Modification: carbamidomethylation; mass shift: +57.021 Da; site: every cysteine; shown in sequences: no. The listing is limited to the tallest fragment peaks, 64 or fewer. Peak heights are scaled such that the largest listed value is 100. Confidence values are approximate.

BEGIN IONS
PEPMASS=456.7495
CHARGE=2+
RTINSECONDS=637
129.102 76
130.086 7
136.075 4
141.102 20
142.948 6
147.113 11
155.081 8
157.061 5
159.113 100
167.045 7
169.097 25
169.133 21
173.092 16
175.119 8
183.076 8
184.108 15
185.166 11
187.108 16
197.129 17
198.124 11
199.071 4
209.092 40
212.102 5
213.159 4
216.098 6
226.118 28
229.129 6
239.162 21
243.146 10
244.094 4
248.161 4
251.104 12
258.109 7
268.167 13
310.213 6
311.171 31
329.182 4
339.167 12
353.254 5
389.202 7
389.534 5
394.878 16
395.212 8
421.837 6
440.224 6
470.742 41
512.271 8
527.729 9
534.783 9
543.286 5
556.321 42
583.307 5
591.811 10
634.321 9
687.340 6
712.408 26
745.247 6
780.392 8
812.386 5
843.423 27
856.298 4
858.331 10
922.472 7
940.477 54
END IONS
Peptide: EAGVVPNAR
ID confidence: probable
Also possible: n/a
Modifications: none
Share of listed intensity explained: 14%
Bonds covered: 5 of 8
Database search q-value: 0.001
Precursor neutral mass: 911.484 Da
Stretches of unproven order: E1-A2, P6-A8
Ions assigned: 175.119 (y1) | 229.129 (y4++) | 556.321 (y5) | 712.408 (y7) | 258.109 (b3) | 440.224 (y4-NH3) | 183.076 (b2-H2O) | 339.167 (b4-H2O) | 173.092 (a2)

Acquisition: Recorded for this sample: organism: Mycobacterium smegmatis; material: cell lysate immunoprecipitate; treatment: anti-FLAG pull-down; time: 12 h growth. Proteolysis: trypsin. How were the spectra acquired? On orbitrap, using HCD.